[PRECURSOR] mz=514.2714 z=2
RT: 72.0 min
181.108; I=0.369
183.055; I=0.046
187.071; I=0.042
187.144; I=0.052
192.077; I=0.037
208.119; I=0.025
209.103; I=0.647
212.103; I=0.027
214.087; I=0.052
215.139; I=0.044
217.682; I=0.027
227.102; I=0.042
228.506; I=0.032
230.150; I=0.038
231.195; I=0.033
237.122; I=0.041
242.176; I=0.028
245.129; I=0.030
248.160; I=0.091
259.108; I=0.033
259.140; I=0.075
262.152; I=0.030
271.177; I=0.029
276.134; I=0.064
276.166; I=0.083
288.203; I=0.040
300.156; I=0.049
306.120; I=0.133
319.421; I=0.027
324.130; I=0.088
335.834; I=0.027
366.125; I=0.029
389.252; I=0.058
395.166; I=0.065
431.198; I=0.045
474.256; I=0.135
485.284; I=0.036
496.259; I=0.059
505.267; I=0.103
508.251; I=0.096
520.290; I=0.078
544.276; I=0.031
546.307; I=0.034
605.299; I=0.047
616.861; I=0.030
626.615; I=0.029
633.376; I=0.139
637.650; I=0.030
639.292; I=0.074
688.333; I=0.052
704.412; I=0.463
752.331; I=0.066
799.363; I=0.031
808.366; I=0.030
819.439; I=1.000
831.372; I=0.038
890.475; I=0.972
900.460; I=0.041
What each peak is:
181.11	a_2
187.07	int AD
187.14	int LT-CO
209.10	b_2
215.14	int LT
245.13	int IM
259.14	y_2-NH3
276.17	y_2
300.16	int DAI
306.12	b_3-H2O
324.13	b_3
389.25	y_3
395.17	b_4
431.20	int DAIM
505.27	parent-H2O++
508.25	b_5
520.29	y_4
633.38	y_5
639.29	b_6
704.41	y_6
819.44	y_7
890.48	y_8
Proposed sequence: HADAIMLTR (99%)
Modifications: none; Share of listed intensity explained: 76%; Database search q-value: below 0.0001; Species: Chlorobaculum tepidum; Measured neutral mass: 1026.528 Da; Residues the ladder does not order: T8-R9

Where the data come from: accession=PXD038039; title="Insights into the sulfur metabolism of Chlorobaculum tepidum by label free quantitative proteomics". Derived from Chlorobaculum tepidum TLS. Experimental condition: material: whole cell lysate; time: 40 hours post incubation. The protease used was trypsin. The method of fragmentation was HCD.